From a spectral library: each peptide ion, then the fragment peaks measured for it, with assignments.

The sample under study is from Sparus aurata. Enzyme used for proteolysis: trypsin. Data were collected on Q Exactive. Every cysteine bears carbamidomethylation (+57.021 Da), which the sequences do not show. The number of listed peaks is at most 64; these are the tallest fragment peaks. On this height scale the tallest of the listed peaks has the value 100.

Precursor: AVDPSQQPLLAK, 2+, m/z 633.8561
88.04	20	imm(D)
89.07	19	?
92.61	14	?
101.07	51	imm(Q)
102.05	30	?
104.05	26	?
110.07	31	?
115.09	18	?
120.08	36	?
129.10	84	y1-H2O
130.09	25	y1-NH3
136.08	34	?
143.08	11	?
143.12	82	a2
147.11	75	y1
155.08	17	?
158.09	16	?
169.10	21	?
169.13	20	?
171.11	51	b2
174.06	11	?
175.12	100	?
185.05	19	?
185.09	28	?
185.16	12	?
187.07	18	?
189.09	12	?
200.10	14	?
202.08	13	?
213.05	15	?
213.09	16	?
214.12	14	?
218.15	32	y2
230.08	28	?
235.11	62	?
260.20	20	?
263.10	20	?
271.17	14	?
286.14	24	b3
299.10	12	?
302.12	66	?
304.11	13	?
331.23	25	y3
360.20	16	?
373.15	72	?
374.15	97	?
375.15	19	?
459.26	12	?
491.29	42	y9++
504.25	12	?
541.37	45	y5
652.31	13	?
716.30	14	?
744.41	18	?
754.44	12	?
783.34	12	?
797.48	13	y7
847.35	15	?
870.28	12	?
873.45	11	?
884.52	20	y8
981.57	26	y9
1002.49	12	?
1096.60	19	y10
Confidence in the match: almost certain

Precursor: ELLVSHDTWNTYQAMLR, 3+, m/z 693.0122
143.12	18	?
147.11	46	?
159.09	73	imm(W)
169.13	21	?
171.15	67	?
173.13	46	?
175.12	61	y1
183.15	23	?
185.16	20	?
197.13	33	?
199.14	40	?
199.18	34	?
201.12	51	?
213.09	16	?
215.14	96	a2
216.10	28	?
217.13	27	?
219.15	16	?
225.10	18	?
227.17	16	?
228.13	36	?
229.12	19	?
233.09	34	?
243.13	36	b2
258.14	27	?
268.16	36	?
272.12	21	?
272.17	36	?
278.11	24	?
286.17	22	?
331.12	17	?
376.19	19	?
419.24	24	y3
452.22	22	?
490.28	61	y4
504.28	94	?
551.29	22	?
601.31	17	y5-NH3
618.34	100	y5
664.38	18	?
667.34	18	?
677.36	18	?
774.38	24	?
777.46	29	?
781.40	59	y6
813.47	28	?
814.47	65	?
815.47	77	?
852.94	22	?
876.53	23	?
877.44	20	b8-H2O
882.45	35	y7
887.47	28	?
891.49	20	?
901.46	42	?
906.50	18	?
947.57	22	?
984.58	30	?
985.58	42	?
996.49	30	y8
1000.55	21	?
1084.62	37	?
1127.53	31	?
1185.70	56	?
Confidence in the match: almost certain

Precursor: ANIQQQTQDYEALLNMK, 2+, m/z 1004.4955
141.07	6	?
147.11	14	y1
169.06	12	b2-NH3
172.07	9	?
175.12	7	?
185.09	7	?
186.09	100	b2
200.14	6	int NI-CO
213.09	36	?
228.13	10	int NI
239.11	8	?
240.10	19	?
242.15	23	int IQ
254.15	17	?
257.12	23	int QQ
271.17	11	a3
278.15	18	y2
282.14	6	b3-NH3
284.09	6	?
299.17	37	b3
301.11	9	?
316.20	11	?
328.11	16	?
368.15	8	?
370.21	7	int IQQ
375.17	12	y3-NH3
390.20	7	?
392.19	35	y3
410.20	9	b4-NH3
427.23	15	b4
441.16	6	?
441.20	20	?
469.20	7	?
505.28	41	y4
538.26	11	b5-NH3
545.78	10	?
555.29	13	b5
556.22	6	?
618.36	22	y5
689.40	28	y6
782.88	6	?
818.44	15	y7
846.40	10	y14-H2O++
862.45	6	?
981.50	21	y8
1012.55	14	?
1025.44	9	?
1090.54	37	?
1096.53	22	y9
1173.00	6	?
1207.56	7	y10-NH3
1224.59	17	y10
1253.61	7	?
1254.59	12	?
1325.63	40	y11
1413.57	7	?
1435.68	6	y12-H2O
1436.67	15	y12-NH3
1453.69	20	y12
1546.71	6	?
1547.70	6	?
1564.72	19	y13-NH3
1581.75	17	y13
1692.79	7	y14-NH3
Confidence in the match: almost certain

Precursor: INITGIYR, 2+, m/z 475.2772
69.07	3	?
70.07	13	?
72.08	39	?
74.06	3	imm(T)
84.04	6	?
84.08	7	?
86.10	100	imm(L/I)
87.06	2	imm(N)
88.04	4	?
101.07	6	?
102.05	3	?
104.05	2	?
110.07	6	?
117.10	3	?
120.08	9	?
129.10	8	?
130.09	4	?
131.12	1	?
136.08	19	imm(Y)
141.10	2	?
143.12	7	int GI-CO
147.11	6	?
170.09	1	?
171.11	3	int GI
173.13	3	?
175.12	9	y1
181.10	5	?
183.11	5	?
187.11	2	?
187.14	7	int IT-CO
197.13	2	int IT-H2O
199.18	4	?
200.14	7	a2
201.12	4	?
211.11	4	b2-NH3
215.14	4	int IT
227.17	2	?
228.13	24	b2
229.12	3	?
235.12	1	?
242.15	2	?
246.13	3	?
275.10	1	?
292.13	4	?
296.20	3	?
300.15	1	?
321.15	2	y2-NH3
338.18	2	y2
375.20	2	?
425.24	1	b4-NH3
428.26	2	?
429.26	4	?
432.25	2	?
508.29	12	y4
545.34	3	?
576.33	2	?
577.33	3	?
595.35	2	?
609.33	16	y5
658.42	5	?
705.39	2	y6-NH3
706.39	2	?
722.42	11	y6
836.46	6	y7
Confidence in the match: almost certain

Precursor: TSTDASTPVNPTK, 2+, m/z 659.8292
101.07	6	?
115.09	6	?
116.07	15	?
129.10	13	y1-H2O
130.09	8	y1-NH3
143.08	17	?
145.06	6	?
147.11	14	y1
161.09	45	a2
171.08	32	b2-H2O
171.11	9	int TP-CO
175.12	6	?
186.12	6	?
187.07	6	int DA
189.09	50	b2
197.13	5	int PV
199.07	9	int TD-H2O
199.11	8	int TP
212.10	15	int NP
217.08	30	int TD
229.13	7	?
248.16	8	y2
254.11	7	?
268.09	5	?
270.11	15	int TDA-H2O
272.12	18	b3-H2O
286.10	8	int STD-H2O
288.12	15	int TDA
304.11	11	int STD
311.13	8	?
311.17	22	int PVN
329.14	6	?
339.13	8	?
345.21	66	y3
357.14	10	?
369.14	10	?
375.15	8	int STDA
387.15	11	b4-H2O
400.22	6	?
405.16	14	b4
440.17	13	?
441.24	5	y4-H2O
442.23	7	y4-NH3
445.23	5	?
458.19	13	b5-H2O
459.25	28	y4
496.73	13	?
556.78	7	y11-H2O++
559.24	8	?
569.29	7	?
596.31	61	?
628.25	7	?
638.35	6	y6-NH3
655.37	100	y6
756.42	34	y7
790.40	10	?
794.35	10	?
843.45	63	y8
889.46	5	?
895.39	10	?
914.49	35	y9
992.44	36	?
1029.51	29	y10
1130.56	20	y11
Confidence in the match: almost certain